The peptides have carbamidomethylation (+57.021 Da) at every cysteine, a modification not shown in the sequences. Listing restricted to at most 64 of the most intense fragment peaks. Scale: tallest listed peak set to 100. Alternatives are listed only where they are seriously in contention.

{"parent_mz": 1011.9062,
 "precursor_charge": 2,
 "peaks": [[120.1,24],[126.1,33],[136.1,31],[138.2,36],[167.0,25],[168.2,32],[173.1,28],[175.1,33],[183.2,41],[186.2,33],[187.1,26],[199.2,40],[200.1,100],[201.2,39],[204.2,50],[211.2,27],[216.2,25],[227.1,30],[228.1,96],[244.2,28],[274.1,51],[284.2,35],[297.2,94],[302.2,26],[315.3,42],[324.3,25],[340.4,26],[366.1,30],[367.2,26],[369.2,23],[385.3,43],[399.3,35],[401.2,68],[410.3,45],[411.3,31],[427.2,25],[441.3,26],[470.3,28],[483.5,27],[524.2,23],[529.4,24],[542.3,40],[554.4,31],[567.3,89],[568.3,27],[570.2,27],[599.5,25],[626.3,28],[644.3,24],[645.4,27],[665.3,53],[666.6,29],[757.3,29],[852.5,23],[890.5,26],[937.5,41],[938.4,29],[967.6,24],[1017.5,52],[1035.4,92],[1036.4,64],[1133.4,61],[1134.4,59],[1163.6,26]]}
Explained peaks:
a2 200.1
b2 228.1
b3-H2O 297.2
y9-H3PO4 1035.4
y5-H3PO4 or y9²⁺ 567.3
y3 401.2
y9-H3PO4 13C 1036.4
y9 1133.4
y5 665.3
b4-H2O 410.3
b3 315.3
y1 175.1
b6-H2O 626.3
y4-H3PO4 470.3
b2-NH3 211.2
b8 890.5
F immonium 120.1
b5 529.4
b6 644.3
Possible peptides: {"NLSLTDFVGDES(ph)PS(ph)PER": "99%"}
Mods: phosphorylation on S12 and phosphorylation on S14
Calculated monoisotopic mass: 2021.8020 Da
Mass error: -2.1 ppm
Bonds covered: 8 of 16
Source protein: Protein prune homolog 2 (PRUNE2, Q8WUY3)
Precursor neutral mass: 2021.798 Da
Residues whose order the peaks leave open: N1-L2, L4-T5, F7-V8, G9-S12, P13-S14, P15-E16

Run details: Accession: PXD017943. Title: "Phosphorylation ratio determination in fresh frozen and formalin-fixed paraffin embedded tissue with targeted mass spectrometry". Taxonomy: Homo sapiens. Recorded for this sample: material: fresh frozen brain tissue; clinical group: normal brain. MS instrument: Orbitrap Fusion Lumos. MS2 resolution: low (0.5 m/z tolerance).